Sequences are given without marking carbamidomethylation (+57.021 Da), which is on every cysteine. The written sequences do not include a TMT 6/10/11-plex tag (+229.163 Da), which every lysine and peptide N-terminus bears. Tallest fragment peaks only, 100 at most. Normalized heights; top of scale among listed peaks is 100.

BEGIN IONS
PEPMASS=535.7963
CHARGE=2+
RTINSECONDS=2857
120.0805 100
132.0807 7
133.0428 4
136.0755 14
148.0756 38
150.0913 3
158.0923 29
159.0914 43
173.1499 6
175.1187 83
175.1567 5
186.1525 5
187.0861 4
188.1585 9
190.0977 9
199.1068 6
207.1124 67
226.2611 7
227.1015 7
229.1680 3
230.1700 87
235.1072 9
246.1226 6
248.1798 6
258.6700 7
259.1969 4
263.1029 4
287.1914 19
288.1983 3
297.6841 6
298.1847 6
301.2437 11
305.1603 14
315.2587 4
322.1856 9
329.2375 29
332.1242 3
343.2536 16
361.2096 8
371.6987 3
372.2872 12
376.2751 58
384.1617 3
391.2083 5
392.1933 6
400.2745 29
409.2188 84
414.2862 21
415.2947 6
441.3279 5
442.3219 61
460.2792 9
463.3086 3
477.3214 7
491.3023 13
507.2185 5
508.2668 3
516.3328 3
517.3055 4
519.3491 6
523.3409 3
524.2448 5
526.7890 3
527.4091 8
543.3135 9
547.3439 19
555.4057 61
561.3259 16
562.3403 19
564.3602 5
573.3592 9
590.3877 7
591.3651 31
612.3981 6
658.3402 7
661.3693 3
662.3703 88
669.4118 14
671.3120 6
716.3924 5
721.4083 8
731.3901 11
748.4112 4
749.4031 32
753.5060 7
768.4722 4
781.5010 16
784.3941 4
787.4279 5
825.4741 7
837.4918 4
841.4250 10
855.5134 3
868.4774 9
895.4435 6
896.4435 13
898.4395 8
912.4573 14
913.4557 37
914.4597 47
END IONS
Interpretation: GLFDSFR - secure, 99%
Modifications: only the fixed ones
Explained intensity: 41%
Cleavages seen: 6 of 6
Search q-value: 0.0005
Neutral mass: 1069.578 Da
Explained peaks: {"120.0805": "immonium F", "158.0923": "y1-NH3", "175.1187": "y1", "230.1700": "cleaved tag", "259.1969": "a1", "287.1914": "b1", "305.1603": "y2-NH3", "322.1856": "y2", "391.2083": "y3-H2O", "392.1933": "y3-NH3", "400.2745": "b2", "409.2188": "y3", "507.2185": "y4-NH3", "519.3491": "a3", "524.2448": "y4", "526.7890": "precursor-H2O(2+)", "547.3439": "b3", "662.3703": "b4", "671.3120": "y5", "721.4083": "a5", "731.3901": "b5-H2O", "749.4031": "b5", "784.3941": "y6"}

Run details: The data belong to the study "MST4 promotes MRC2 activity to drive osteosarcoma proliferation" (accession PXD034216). Taxonomy: Homo sapiens. Proteolysis: trypsin. The fragmentation method was HCD, and the measurements were made on Orbitrap Fusion.